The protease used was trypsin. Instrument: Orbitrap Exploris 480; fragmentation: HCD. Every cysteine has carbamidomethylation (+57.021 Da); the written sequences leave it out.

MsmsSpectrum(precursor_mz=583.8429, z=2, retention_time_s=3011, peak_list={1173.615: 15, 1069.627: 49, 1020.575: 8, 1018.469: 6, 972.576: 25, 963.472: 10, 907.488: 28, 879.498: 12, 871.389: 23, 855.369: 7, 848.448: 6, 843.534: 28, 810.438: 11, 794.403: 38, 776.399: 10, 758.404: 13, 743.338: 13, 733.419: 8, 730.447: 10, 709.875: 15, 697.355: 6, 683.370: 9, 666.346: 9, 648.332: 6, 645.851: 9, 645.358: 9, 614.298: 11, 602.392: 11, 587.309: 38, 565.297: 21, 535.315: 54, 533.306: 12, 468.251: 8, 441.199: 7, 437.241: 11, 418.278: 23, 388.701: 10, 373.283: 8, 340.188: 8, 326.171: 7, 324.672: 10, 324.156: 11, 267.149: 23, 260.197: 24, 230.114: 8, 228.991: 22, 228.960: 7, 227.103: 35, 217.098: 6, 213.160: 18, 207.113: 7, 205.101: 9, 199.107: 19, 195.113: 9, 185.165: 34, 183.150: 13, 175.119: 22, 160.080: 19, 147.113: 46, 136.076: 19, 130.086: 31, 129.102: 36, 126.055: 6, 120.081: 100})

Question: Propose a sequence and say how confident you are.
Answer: PPELQTQLLK
Est. probability: 99%

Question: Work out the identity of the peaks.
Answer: y1-H2O = 129.102 | y1-NH3 = 130.086 | y1 = 147.113 | b2 = 195.113 | y2 = 260.197 | b3 = 324.156 | internal-PEL = 340.188 | y3 = 373.283 | b4 = 437.241 | y9 2+ = 535.315 | b5 = 565.297 | y5 = 602.392 | b6-H2O = 648.332 | b6 = 666.346 | internal-PELQTQ = 697.355 | y6 = 730.447 | b7-H2O = 776.399 | b7 = 794.403 | y7 = 843.534 | a8 = 879.498 | b8 = 907.488 | y8 = 972.576 | b9 = 1020.575 | y9 = 1069.627